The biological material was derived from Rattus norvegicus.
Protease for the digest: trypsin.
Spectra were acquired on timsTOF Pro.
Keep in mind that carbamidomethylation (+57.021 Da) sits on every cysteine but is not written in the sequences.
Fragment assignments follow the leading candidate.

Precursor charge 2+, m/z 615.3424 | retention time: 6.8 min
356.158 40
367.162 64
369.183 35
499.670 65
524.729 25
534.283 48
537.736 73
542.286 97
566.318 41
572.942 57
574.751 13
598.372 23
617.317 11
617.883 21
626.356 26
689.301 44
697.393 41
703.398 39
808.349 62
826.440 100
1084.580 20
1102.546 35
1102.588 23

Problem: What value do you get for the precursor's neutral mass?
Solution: 1228.670 Da, calculated as (m/z − 1.00728) × 2.

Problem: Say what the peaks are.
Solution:
| m/z | ion |
|---|---|
| 703.398 | y6 |
| 626.356 | b5 |
| 697.393 | b6 +A |
| 826.440 | b7 +E |
| 542.286 | b9^2 +KE |

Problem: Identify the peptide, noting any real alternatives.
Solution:
1) RQEIVAEKEK (98%)